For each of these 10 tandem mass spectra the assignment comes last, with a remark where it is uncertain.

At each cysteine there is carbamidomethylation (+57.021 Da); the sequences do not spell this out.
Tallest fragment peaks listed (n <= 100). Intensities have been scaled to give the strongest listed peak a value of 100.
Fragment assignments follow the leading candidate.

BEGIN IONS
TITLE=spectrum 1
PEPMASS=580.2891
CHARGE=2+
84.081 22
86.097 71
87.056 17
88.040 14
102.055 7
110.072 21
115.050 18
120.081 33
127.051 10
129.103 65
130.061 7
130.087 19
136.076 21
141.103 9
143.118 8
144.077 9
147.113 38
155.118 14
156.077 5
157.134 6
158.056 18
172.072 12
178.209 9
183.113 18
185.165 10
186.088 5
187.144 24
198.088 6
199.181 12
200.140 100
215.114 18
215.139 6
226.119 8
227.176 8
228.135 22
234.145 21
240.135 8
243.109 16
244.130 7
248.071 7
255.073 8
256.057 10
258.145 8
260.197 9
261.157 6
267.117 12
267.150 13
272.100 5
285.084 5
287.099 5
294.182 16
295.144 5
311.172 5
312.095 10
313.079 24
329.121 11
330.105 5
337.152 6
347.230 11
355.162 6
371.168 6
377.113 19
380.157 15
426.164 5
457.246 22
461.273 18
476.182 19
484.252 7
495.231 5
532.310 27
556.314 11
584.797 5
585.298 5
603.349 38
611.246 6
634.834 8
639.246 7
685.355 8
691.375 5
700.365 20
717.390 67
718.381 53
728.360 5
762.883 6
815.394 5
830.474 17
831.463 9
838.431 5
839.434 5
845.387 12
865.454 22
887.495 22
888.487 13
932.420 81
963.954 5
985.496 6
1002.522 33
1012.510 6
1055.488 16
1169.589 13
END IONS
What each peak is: -
Best hit: no reliable match
Observed mass: 1158.564 Da

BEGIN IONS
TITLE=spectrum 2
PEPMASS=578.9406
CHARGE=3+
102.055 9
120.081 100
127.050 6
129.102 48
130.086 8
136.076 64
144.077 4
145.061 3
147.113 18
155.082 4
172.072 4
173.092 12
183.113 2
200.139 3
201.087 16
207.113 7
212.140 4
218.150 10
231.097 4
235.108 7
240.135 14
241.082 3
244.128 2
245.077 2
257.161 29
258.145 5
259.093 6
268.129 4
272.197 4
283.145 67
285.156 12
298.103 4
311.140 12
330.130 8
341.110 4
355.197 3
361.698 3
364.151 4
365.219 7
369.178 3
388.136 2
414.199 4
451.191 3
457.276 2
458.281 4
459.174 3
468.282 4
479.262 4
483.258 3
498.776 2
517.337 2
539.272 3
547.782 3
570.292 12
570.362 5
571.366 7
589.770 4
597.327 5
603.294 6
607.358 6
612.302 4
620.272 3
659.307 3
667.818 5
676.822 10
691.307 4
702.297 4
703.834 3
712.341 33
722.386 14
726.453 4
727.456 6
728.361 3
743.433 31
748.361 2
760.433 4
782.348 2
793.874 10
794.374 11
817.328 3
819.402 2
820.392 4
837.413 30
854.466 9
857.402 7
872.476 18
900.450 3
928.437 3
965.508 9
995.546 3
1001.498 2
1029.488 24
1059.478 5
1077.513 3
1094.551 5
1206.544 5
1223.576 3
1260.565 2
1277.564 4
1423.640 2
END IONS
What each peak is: immonium E 102.06, immonium F 120.08, y1-H2O+ 129.10, y1-NH3+ 130.09, immonium Y 136.08, y1+ 147.11, internal AE-CO 173.09, y3++ 183.11, y2-H2O+ 200.14, internal AE 201.09, internal YA-CO 207.11, y2+ 218.15, internal EE-CO 231.10, internal YA 235.11, y4++ 240.14, internal EE-H2O 241.08, internal KN[Deamidated] 244.13, internal EK 258.15, internal EE 259.09, a2+ 283.15, b2+ 311.14, internal AEE 330.13, y6++ 361.70, internal YAE 364.15, y3+ 365.22, internal EEE 388.14, internal AEEE 459.17, y4+ 479.26, y8++ 483.26, y9-NH3++ 539.27, y9++ 547.78, y10-H2O++ 603.29, y5+ 607.36, y10++ 612.30, y11-H2O++ 667.82, y11++ 676.82, y12-NH3++ 703.83, y12++ 712.34, y6+ 722.39, y13++ 793.87, y13++ isotope 794.37, y7-H2O+ 819.40, y7-NH3+ 820.39, y7+ 837.41, y8+ 965.51, y9-NH3+ 1077.51, y9+ 1094.55
Best hit: FYAEEEKN[Deamidated]DKNFAK isolated at M+1, probability 99%
Chemical formula: C78H112N18O27; Observed mass: 1733.800 Da (M+1 peak)

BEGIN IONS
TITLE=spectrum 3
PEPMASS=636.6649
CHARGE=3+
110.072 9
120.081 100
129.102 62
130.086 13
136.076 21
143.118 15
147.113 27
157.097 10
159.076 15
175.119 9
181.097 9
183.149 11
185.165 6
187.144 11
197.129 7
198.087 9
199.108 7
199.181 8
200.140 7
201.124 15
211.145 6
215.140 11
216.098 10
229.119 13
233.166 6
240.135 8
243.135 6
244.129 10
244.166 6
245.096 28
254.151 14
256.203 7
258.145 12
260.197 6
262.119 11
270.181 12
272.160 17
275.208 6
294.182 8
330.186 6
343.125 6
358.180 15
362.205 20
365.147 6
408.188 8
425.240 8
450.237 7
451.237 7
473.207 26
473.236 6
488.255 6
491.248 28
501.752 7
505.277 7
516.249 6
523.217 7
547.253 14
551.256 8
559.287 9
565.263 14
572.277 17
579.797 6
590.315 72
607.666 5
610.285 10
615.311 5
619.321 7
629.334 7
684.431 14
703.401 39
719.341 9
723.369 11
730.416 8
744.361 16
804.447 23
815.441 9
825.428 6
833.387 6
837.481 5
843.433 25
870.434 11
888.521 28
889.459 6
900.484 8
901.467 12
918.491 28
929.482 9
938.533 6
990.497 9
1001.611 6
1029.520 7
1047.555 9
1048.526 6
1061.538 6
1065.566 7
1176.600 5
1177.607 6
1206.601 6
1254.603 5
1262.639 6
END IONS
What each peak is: immonium F 120.08, y1-H2O+ 129.10, y1-NH3+ 130.09, y1+ 147.11, b2+ 159.08, internal LP-CO 183.15, internal TL-CO 187.14, internal TL-H2O 197.13, internal NT-H2O 198.09, internal ID-CO 201.12, internal LP 211.15, internal TL 215.14, internal NT 216.10, internal ID 229.12, a3+ 244.17, internal PM[Oxidation] 245.10, b3-H2O+ 254.15, y2-NH3+ 258.15, internal FN 262.12, b3+ 272.16, internal LPM[Oxidation] 358.18, y3+ 362.21, y8-NH3++ 451.24, internal PM[Oxidation]ID 473.21, y4-H2O+ 473.24, a5+ 488.26, y4+ 491.25, b5+ 516.25, internal PM[Oxidation]IDV 572.28, y5+ 590.32, b6+ 629.33, y6+ 703.40, internal PM[Oxidation]IDVF 719.34, b7+ 744.36, y7+ 804.45, a8+ 815.44, b8+ 843.43, y8-H2O+ 900.48, y8-NH3+ 901.47, y8+ 918.49, b9+ 990.50, y9-H2O+ 1047.56, y9-NH3+ 1048.53, y9+ 1065.57, y11-NH3+ 1262.64
Best hit: TGLPM[Oxidation]IDVFNTLVESQK, probability 99%
Chemical formula: C84H138N20O28S; Mass error: +1.0 ppm; Observed mass: 1906.973 Da

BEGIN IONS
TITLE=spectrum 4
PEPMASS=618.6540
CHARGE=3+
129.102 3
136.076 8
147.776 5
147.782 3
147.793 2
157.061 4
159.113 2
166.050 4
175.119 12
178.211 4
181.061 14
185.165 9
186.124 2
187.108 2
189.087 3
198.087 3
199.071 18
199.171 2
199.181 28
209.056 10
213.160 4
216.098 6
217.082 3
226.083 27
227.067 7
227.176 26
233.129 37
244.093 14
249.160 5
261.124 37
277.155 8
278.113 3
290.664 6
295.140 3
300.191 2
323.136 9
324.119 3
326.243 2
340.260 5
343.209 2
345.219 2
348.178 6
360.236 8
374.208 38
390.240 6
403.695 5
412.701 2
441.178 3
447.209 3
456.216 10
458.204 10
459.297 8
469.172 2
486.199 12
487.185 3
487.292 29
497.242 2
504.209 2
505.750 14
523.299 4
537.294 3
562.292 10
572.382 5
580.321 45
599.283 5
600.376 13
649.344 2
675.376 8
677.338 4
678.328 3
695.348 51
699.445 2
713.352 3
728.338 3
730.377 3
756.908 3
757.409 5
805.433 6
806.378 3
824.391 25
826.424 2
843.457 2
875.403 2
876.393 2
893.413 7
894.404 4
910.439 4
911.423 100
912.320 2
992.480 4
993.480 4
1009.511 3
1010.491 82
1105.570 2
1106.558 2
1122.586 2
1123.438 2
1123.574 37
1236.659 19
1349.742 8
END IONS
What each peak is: immonium Y 136.08, internal VS-CO 159.11, y1+ 175.12, internal IV-CO 185.17, internal GK 186.12, internal VS 187.11, internal SE-CO 189.09, internal SE-H2O 199.07, internal LL-CO 199.18, internal IV 213.16, a2+ 216.10, internal SE 217.08, b2-H2O+ 226.08, b2-NH3+ 227.07, internal LL 227.18, internal PY-CO 233.13, b2+ 244.09, internal YL-CO 249.16, internal PY 261.12, internal YL 277.16, internal GYG 278.11, y5++ 290.66, internal IVS 300.19, b3-H2O+ 323.14, b3-NH3+ 324.12, internal LIV 326.24, internal LLI 340.26, y3-NH3+ 343.21, y6++ 348.18, y3+ 360.24, internal PYL 374.21, internal YLL 390.24, y7-H2O++ 403.70, y7++ 412.70, y8-H2O++ 447.21, y8++ 456.22, b4-H2O+ 486.20, b4-NH3+ 487.19, internal PYLL 487.29, b4+ 504.21, y9++ 505.75, y4+ 523.30, y14+++ 537.29, y10++ 562.29, y5+ 580.32, b5-H2O+ 599.28, internal PYLLI 600.38, y12++ 675.38, y6+ 695.35, internal PYLLIV 699.45, b6-NH3+ 713.35, b6+ 730.38, y13++ 756.91, y13++ isotope 757.41, y14++ 805.43, y7-H2O+ 806.38, y7+ 824.39, b7+ 843.46, y8-H2O+ 893.41, y8-NH3+ 894.40, y8+ 911.42, y9-H2O+ 992.48, y9-H2O+ isotope 993.48, y9+ 1010.49, y10-H2O+ 1105.57, y10-NH3+ 1106.56, y10+ 1123.57, y11+ 1236.66, y12+ 1349.74
Best hit: ENPYLLIVSEN[Deamidated]GYGKR isolated at M+1, probability 99%
Chemical formula: C83H129N21O27; Observed mass: 1852.940 Da (M+1 peak)

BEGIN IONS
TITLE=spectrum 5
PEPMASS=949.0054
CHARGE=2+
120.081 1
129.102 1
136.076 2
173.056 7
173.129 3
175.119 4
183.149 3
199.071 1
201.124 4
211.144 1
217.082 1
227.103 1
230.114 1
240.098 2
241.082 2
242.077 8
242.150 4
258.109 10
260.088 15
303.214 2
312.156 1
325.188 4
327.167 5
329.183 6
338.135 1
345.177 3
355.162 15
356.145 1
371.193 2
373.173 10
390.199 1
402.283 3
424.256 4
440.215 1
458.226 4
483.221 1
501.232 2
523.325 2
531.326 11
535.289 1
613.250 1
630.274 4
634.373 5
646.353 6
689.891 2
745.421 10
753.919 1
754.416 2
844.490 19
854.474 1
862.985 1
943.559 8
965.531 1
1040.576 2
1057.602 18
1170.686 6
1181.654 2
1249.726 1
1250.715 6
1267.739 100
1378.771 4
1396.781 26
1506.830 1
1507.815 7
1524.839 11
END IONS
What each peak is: internal SL-CO 173.13, y1+ 175.12, internal PI-CO 183.15, internal SL 201.12, internal PI 211.14, internal EP 227.10, internal QE-CO 230.11, internal QE-H2O 240.10, b2-H2O+ 241.08, internal LQ 242.15, internal QE 258.11, y2+ 303.21, internal PIN 325.19, internal SLQ 329.18, internal QEP 355.16, internal LQE 371.19, y3+ 402.28, internal PINV 424.26, internal SLQE 458.23, internal PINVV 523.33, y4+ 531.33, y11++ 634.37, y5+ 646.35, y12-H2O++ 689.89, y6+ 745.42, y13-H2O++ 753.92, y13-NH3++ 754.42, y7+ 844.49, y15-NH3++ 854.47, y15++ 862.99, y8+ 943.56, y9-NH3+ 1040.58, y9+ 1057.60, y10+ 1170.69, y11-H2O+ 1249.73, y11-NH3+ 1250.72, y11+ 1267.74, y12-H2O+ 1378.77, y12+ 1396.78, y13-H2O+ 1506.83, y13-NH3+ 1507.82, y13+ 1524.84
Best hit: [Acetyl]-ESLQEPINVVVDEVKR isolated at M+1, probability 85%; else [Acetyl]-ESLQ[Deamidated]EPINVVVDEVKR, probability 15%
Deamidation and a 13C precursor both add about 1 Da.
Chemical formula: C82H138N22O29; Observed mass: 1895.996 Da (M+1 peak)

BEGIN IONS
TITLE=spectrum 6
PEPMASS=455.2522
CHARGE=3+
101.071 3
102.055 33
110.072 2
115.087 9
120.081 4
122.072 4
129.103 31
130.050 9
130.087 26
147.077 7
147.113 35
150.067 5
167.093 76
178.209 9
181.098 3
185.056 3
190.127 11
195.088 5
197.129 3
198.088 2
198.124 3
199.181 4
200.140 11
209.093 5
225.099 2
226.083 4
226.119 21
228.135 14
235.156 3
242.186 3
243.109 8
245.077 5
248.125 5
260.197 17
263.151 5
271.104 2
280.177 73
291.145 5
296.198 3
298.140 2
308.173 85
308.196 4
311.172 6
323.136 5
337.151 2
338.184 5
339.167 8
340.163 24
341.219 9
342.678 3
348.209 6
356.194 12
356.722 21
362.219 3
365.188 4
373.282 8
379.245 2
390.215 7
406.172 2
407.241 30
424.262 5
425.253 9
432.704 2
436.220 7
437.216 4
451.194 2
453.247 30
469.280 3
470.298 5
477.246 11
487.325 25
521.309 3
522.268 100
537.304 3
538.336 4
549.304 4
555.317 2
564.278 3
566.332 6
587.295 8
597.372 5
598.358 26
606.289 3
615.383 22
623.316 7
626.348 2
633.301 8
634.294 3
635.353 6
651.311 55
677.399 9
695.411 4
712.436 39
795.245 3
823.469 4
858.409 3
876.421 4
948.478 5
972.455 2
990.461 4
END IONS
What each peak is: -
Best hit: unknown
Observed mass: 1362.735 Da

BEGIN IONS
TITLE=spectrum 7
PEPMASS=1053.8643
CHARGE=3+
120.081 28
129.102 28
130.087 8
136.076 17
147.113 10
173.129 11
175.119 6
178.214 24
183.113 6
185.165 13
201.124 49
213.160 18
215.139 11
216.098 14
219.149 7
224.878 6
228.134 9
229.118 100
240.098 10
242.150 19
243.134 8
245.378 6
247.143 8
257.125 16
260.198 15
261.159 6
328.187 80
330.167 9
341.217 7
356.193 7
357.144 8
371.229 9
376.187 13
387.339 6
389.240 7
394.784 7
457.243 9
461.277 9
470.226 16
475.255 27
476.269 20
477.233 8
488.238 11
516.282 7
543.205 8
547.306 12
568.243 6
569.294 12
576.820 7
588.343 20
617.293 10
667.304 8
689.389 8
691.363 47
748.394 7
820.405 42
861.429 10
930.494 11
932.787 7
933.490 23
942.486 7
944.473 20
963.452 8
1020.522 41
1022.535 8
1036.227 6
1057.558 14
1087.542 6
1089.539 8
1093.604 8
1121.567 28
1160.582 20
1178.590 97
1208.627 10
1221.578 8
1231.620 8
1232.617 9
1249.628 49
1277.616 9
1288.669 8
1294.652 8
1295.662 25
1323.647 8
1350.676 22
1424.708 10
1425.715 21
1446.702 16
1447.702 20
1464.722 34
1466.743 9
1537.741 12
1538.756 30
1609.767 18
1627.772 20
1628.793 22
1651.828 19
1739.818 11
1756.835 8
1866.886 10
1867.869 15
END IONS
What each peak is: immonium F 120.08, y1-H2O+ 129.10, y1-NH3+ 130.09, immonium Y 136.08, y1+ 147.11, internal LV-CO 185.17, a2+ 201.12, internal LV 213.16, internal LT 215.14, internal NT 216.10, internal VF-CO 219.15, internal VQ 228.13, b2+ 229.12, internal LE 243.13, internal VF 247.14, internal QQ 257.13, y2+ 260.20, internal FL 261.16, b3+ 328.19, internal LTD 330.17, internal VQQ 356.19, y3-H2O+ 371.23, y3+ 389.24, b4-H2O+ 457.24, internal VFLT 461.28, b4+ 475.26, y4+ 476.27, internal FLTD 477.23, y5+ 547.31, b5+ 588.34, b6+ 689.39, y7+ 691.36, y8+ 820.41, b8+ 861.43, y9+ 933.49, b9-H2O+ 944.47, y10+ 1020.52, b10-H2O+ 1057.56, y11+ 1121.57, y12-H2O+ 1160.58, y12+ 1178.59, y13-H2O+ 1231.62, y13-H2O+ isotope 1232.62, y13+ 1249.63, y25-NH3++ 1277.62, y14+ 1350.68, y15-H2O+ 1446.70, y15-NH3+ 1447.70, y15+ 1464.72, y16-H2O+ 1609.77, y16+ 1627.77, y16+ isotope 1628.79, y18-NH3+ 1866.89, y18-NH3+ isotope 1867.87
Best hit: DLVFLTDGTITVQQYNTAGTSLEGSASEIK isolated at M+1, probability 90%
Chemical formula: C137H220N34O51; Observed mass: 3158.571 Da (M+1 peak)

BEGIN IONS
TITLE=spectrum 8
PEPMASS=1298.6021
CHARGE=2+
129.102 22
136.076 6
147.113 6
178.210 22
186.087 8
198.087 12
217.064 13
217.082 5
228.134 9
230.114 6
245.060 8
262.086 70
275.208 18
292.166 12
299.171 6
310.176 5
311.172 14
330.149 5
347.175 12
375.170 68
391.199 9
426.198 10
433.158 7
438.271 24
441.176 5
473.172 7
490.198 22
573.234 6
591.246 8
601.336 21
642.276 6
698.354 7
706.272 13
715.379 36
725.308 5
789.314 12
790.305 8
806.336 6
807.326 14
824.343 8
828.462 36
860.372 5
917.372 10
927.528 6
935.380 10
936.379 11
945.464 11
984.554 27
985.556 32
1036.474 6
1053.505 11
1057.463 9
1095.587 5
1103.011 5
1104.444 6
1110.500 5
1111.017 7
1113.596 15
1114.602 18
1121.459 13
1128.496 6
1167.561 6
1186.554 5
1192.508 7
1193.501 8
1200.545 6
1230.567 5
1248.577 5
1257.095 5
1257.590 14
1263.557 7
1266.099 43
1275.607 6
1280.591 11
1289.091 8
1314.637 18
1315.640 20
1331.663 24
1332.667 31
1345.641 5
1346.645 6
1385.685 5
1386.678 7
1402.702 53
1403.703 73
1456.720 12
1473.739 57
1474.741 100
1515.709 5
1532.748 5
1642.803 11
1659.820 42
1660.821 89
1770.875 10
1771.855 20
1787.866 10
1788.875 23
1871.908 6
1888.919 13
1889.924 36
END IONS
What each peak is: y1-H2O+ 129.10, immonium Y 136.08, y1+ 147.11, b2-CH4SO+ 198.09, b2-NH3+ 245.06, b2+ 262.09, y2+ 275.21, b3-CH4SO+ 311.17, a3+ 347.18, b3+ 375.17, internal LNY 391.20, b4-CH4SO+ 426.20, internal DTDT 433.16, y3+ 438.27, internal NYY 441.18, b4-NH3+ 473.17, b4+ 490.20, b5-H2O+ 573.23, b5+ 591.25, y4+ 601.34, b6-CH4SO+ 642.28, y5-NH3+ 698.35, b6+ 706.27, y5+ 715.38, b7-H2O+ 789.31, b7-H2O+ isotope 790.31, b7+ 807.33, y6+ 828.46, b8-H2O+ 917.37, y7+ 927.53, b8+ 935.38, b8+ isotope 936.38, y8+ 984.55, y8+ isotope 985.56, y9-H2O+ 1095.59, y9+ 1113.60, y9+ isotope 1114.60, precursor-NH3++ 1289.09, y13-NH3+ 1642.80, y13+ 1659.82, y13+ isotope 1660.82, y14+ 1787.87, y14+ isotope 1788.88, y15-NH3+ 1871.91, y15+ 1888.92, y15+ isotope 1889.92
Best hit: M[Oxidation]NIDTDTQW[Oxidation]AAW[Oxidation]EGVLNYYKK isolated at M+2, probability 98%
Chemical formula: C116H168N28O38S; Observed mass: 2595.190 Da (M+2 peak)

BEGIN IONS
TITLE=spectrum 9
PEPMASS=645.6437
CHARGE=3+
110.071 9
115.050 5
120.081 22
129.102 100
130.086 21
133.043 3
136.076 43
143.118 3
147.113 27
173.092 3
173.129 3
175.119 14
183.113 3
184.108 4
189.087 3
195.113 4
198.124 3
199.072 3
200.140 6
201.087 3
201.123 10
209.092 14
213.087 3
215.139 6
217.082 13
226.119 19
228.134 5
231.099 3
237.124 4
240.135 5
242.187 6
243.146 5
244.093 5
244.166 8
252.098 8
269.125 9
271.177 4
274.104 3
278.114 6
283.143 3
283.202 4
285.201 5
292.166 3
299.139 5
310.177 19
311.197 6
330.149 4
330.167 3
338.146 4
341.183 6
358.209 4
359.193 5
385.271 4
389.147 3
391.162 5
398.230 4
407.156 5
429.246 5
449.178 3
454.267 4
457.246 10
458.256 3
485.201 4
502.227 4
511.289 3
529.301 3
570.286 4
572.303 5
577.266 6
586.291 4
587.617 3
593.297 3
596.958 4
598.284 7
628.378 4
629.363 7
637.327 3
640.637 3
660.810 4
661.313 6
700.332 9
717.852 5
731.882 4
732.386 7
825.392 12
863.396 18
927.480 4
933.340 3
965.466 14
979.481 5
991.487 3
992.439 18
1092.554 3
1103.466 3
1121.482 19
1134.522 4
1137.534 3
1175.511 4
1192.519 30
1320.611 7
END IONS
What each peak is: -
Best hit: none found
Observed mass: 1933.909 Da

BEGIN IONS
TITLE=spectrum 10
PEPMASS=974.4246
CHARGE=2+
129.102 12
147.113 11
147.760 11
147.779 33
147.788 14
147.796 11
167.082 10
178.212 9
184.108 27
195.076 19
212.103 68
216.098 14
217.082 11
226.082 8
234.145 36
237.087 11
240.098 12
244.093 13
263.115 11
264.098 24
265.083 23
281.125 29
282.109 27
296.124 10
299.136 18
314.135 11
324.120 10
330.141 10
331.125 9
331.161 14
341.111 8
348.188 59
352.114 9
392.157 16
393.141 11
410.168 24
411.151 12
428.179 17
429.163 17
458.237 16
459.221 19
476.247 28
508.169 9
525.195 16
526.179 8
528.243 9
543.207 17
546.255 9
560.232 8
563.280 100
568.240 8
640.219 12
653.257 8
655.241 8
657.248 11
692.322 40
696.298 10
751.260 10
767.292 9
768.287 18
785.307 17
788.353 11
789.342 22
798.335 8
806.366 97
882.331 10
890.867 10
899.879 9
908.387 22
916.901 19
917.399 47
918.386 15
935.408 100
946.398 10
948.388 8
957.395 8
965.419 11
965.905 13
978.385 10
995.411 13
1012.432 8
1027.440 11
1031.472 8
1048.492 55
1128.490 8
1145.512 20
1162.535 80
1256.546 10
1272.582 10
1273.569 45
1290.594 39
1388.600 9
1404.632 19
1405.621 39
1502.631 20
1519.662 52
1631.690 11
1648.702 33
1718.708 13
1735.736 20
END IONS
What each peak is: y1-H2O+ 129.10, y1+ 147.11, a2+ 184.11, b2-NH3+ 195.08, b2+ 212.10, internal SQ 216.10, internal SE 217.08, internal EN-H2O 226.08, y2+ 234.15, internal EN 244.09, b3-H2O+ 281.13, b3-NH3+ 282.11, internal PSE-H2O 296.12, b3+ 299.14, internal PSE 314.14, internal SQN 330.14, internal NES 331.13, y3-NH3+ 331.16, y3+ 348.19, b4-H2O+ 410.17, b4-NH3+ 411.15, b4+ 428.18, internal PSEN[Deamidated] 429.16, y4-H2O+ 458.24, y4-NH3+ 459.22, y4+ 476.25, b5-H2O+ 525.20, b5-NH3+ 526.18, b5+ 543.21, y5-NH3+ 546.26, y5+ 563.28, b6-NH3+ 640.22, b6+ 657.25, y6+ 692.32, b7-H2O+ 767.29, b7-NH3+ 768.29, b7+ 785.31, y7-H2O+ 788.35, y7-NH3+ 789.34, y7+ 806.37, b8-NH3+ 882.33, y16-NH3++ 908.39, y16++ 916.90, y8-H2O+ 917.40, y8-NH3+ 918.39, y8+ 935.41, b9-NH3+ 995.41, b9+ 1012.43, y9-NH3+ 1031.47, y9+ 1048.49, y10-NH3+ 1145.51, y10+ 1162.54, y11-H2O+ 1272.58, y11-NH3+ 1273.57, y11+ 1290.59, y12+ 1404.63, y12+ isotope 1405.62, y13-NH3+ 1502.63, y13+ 1519.66, y14-NH3+ 1631.69, y14+ 1648.70, y15-NH3+ 1718.71, y15+ 1735.74
Best hit: NPSEN[Deamidated]NQNLENESQNSK isolated at M+1, probability 75%; else NPSENN[Deamidated]QNLENESQNSK isolated at M+1, probability 20%
Too few site-determining ions to place the modification firmly.
Observed mass: 1946.835 Da (M+1 peak)

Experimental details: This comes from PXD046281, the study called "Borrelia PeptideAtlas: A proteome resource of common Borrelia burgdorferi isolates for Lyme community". The material is from Borreliella burgdorferi.